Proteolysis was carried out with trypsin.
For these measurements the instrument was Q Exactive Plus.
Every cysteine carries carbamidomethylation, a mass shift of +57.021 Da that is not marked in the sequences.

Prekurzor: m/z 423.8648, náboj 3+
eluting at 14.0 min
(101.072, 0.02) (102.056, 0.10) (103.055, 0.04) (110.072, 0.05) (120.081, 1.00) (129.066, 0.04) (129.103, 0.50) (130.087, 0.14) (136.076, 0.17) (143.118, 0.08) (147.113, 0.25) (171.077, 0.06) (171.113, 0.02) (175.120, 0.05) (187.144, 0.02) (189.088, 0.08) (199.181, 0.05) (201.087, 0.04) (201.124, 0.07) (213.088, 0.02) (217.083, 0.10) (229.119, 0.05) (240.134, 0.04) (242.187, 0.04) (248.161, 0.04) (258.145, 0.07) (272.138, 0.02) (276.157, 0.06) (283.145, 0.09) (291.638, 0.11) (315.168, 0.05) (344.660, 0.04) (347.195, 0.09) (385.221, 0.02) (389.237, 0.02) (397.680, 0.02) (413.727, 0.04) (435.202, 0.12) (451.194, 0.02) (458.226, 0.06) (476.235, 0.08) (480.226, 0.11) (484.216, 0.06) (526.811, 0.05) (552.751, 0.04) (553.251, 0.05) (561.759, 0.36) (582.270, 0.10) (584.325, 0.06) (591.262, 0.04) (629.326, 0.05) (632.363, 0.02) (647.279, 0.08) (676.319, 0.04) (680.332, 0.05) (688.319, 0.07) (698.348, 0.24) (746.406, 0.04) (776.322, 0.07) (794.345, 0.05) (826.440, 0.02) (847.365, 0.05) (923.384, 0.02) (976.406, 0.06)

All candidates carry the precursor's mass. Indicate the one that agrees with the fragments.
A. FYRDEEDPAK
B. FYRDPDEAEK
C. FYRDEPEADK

FYRDPDEAEK, labeled B. Matched b and y fragment ions: 7 for A, 14 for B and 7 for C.

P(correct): 99%
Fragment ions: 102.056 (imm(E)); 120.081 (imm(F)); 129.103 (y1-H2O); 130.087 (y1-NH3); 136.076 (imm(Y)); 147.113 (y1); 201.087 (EA internal); 213.088 (DP internal); 258.145 (y2-H2O); 272.138 (RD internal); 276.157 (y2); 283.145 (a2); 291.638 (b4^2+); 344.660 (y6^2+); 347.195 (y3); 397.680 (b6^2+); 435.202 (YRD internal); 458.226 (y4-H2O); 476.235 (y4); 480.226 (y8^2+); 484.216 (RDPD internal); 552.751 (y9-H2O^2+); 553.251 (y9-NH3^2+); 561.759 (y9^2+); 582.270 (b4); 591.262 (y5); 688.319 (y6); 794.345 (b6); 923.384 (b7); 976.406 (b8-H2O)